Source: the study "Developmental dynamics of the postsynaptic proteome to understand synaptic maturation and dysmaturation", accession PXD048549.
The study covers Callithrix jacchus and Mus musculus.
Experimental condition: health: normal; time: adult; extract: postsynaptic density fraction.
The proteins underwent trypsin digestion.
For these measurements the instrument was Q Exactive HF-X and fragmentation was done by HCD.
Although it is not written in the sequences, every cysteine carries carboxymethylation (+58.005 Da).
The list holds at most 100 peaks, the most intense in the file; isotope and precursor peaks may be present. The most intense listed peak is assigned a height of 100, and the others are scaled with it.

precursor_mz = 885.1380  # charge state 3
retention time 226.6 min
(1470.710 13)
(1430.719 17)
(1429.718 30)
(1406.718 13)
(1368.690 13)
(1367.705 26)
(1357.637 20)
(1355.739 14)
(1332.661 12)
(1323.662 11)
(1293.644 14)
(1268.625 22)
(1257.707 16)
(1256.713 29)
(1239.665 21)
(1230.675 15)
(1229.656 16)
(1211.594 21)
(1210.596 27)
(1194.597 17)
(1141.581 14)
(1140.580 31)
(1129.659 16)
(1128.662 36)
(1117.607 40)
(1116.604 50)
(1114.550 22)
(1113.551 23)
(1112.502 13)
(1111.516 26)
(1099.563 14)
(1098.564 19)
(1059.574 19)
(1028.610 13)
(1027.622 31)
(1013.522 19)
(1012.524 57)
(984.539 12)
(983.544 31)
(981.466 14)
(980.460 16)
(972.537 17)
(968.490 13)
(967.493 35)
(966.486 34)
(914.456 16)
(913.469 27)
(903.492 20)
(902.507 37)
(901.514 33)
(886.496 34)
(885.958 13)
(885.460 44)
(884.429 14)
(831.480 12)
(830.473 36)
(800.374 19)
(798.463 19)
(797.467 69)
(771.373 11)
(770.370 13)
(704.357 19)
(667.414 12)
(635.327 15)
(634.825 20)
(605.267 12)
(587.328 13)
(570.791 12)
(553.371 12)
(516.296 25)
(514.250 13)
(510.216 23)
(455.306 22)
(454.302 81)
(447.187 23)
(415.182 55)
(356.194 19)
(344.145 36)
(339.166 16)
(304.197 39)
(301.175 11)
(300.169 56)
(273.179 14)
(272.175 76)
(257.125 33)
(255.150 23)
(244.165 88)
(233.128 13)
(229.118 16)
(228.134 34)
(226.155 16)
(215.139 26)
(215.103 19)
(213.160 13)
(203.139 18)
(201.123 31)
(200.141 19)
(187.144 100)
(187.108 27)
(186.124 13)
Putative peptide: TIPYSDKLFEMVLGSAAYNVPLPK
Reliability: 0.99
Other candidates: none
Mods: none
Formula: C124H193N27O35S
Theoretical neutral mass: 2652.3873 Da
Explained intensity: 26%
Protein match: MICOS complex subunit MIC60 (IMMT, U3CNY6)
Stretches of unproven order: T1-I2, P3-E10, M11-L13, P21-L22, P23-K24
What each peak is: a2 = 187.144, b2 = 215.139, y2-18 = 226.155, y2 = 244.165, y4 = 454.302, y4 M+1 = 455.306, y5 = 553.371, y6 = 667.414, internal PYSDKL = 704.357, y7 = 830.473, y7 M+1 = 831.480, y8 = 901.514, y9 = 972.537, y10 = 1059.574, y11 = 1116.604, y11 M+1 = 1117.607, b21-17(2+) = 1140.580, b10 = 1194.597, b12-18 = 1406.718